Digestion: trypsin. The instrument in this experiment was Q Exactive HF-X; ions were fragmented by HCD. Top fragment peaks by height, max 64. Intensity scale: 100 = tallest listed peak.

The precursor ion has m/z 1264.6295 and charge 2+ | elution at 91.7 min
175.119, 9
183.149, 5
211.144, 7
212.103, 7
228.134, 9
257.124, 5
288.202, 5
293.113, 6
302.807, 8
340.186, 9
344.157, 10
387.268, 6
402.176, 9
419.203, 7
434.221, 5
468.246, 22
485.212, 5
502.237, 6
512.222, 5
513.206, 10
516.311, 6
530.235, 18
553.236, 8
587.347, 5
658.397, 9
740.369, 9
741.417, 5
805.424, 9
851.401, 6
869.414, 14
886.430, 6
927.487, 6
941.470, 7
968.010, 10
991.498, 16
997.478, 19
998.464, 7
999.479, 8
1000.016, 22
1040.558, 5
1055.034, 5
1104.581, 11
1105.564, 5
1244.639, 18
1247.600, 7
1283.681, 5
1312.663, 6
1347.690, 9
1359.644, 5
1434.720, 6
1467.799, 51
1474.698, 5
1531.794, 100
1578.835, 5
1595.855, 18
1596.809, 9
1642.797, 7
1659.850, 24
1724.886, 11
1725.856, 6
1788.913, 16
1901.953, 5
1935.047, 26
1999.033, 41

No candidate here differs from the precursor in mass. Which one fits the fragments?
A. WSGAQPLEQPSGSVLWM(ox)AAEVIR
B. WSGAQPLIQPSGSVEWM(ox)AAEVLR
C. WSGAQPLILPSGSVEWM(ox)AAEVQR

WSGAQPLEQPSGSVLWM(ox)AAEVIR, labeled A. In terms of matched b and y ions, the counts are 22 for A, 15 for B and 8 for C.

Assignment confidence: 99%
Fragment matches: 175.119: y1; 288.202: y2; 387.268: y3; 516.311: y4; 587.347: y5; 658.397: y6; 805.424: y7; 991.498: y8; 1104.581: y9; 1347.690: y12; 1434.720: y13; 1531.794: y14; 1659.850: y15; 1788.913: y16; 1901.953: y17; 1999.033: y18; 1000.016: y18^2; 402.176: b4; 530.235: b5; 740.369: b7; 869.414: b8; 997.478: b9; 1467.799: y14-64; 1595.855: y15-64; 1642.797: y15-17; 1724.886: y16-64; 886.430: y16-17^2; 968.010: y18-64^2; 1055.034: y19-18^2; 512.222: b5-18; 513.206: b5-17; 851.401: b8-18; 502.237: a5; 183.149: int(PL-28); 211.144: int(PL); 257.124: int(GAQ); 340.186: int(PLE); 344.157: int(SGAQ); 468.246: int(QPLE)